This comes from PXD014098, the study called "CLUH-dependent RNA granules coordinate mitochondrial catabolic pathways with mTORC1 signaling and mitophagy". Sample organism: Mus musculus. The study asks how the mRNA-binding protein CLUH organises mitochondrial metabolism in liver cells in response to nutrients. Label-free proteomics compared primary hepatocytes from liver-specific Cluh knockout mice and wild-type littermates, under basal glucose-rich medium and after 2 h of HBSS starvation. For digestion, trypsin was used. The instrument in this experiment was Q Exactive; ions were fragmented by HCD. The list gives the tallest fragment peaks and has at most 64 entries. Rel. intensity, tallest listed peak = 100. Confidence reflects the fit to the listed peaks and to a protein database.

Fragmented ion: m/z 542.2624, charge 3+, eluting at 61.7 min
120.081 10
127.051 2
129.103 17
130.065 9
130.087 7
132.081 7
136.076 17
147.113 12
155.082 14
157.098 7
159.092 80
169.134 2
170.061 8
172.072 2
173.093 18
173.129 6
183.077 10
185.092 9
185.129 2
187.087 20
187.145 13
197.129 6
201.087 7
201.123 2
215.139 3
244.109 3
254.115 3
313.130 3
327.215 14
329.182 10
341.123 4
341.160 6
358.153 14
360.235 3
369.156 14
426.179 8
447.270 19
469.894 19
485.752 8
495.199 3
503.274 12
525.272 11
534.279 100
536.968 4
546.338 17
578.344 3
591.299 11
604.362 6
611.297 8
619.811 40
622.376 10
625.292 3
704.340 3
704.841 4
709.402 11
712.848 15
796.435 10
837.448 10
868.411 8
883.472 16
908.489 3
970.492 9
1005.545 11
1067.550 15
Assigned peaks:
* 147.113 = y(1) +K
* 360.235 = y(3) +GR
* 447.270 = y(4) +S
* 546.338 = y(5) +V
* 709.402 = y(6) +Y
* 796.435 = y(7) +S
* 883.472 = y(8) +S
* 970.492 = y(9) +S
* 485.752 = y(9)²⁺
* 1067.550 = y(10) +P
* 534.279 = y(10)²⁺
* 591.299 = y(11)²⁺ +N
* 619.811 = y(12)²⁺ +G
* 712.848 = y(13)²⁺ +W
* 201.087 = b(2) +EA
* 129.103 = y(1)-H2O
* 130.087 = y(1)-NH3
* 525.272 = y(10)-H2O²⁺
* 611.297 = y(12)-NH3²⁺
* 704.340 = y(13)-NH3²⁺
* 183.077 = b(2)-H2O
* 369.156 = b(3)-H2O
* 426.179 = b(4)-H2O
* 173.093 = a(2)
* 157.098 = internal PS-CO
* 172.072 = internal GN
* 185.092 = internal PS
* 244.109 = internal WG
* 358.153 = internal WGN
* 136.076 = immonium Y
* 159.092 = immonium W
* 704.841 = y(13)-NH3²⁺ 13C
Interpretation: EAWGNPSSSYVSGRK 99%
Mods: none; Molecular formula: C70H105N21O24; Calculated mass: 1623.7641 Da; Mass error: +0.8 ppm; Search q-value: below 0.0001; Protein: Selenocysteine lyase (Scly, Q9JLI6); Residues: 44-58; Organism: Mus musculus; Observed mass: 1623.765 Da; Residues whose order the peaks leave open: E1-A2, G13-R14
Looks chimeric with: RAVPPTPAYELREK [z=3] - b(3) 327.215, y(6) 837.448, y(7) 908.489, y(8) 1005.545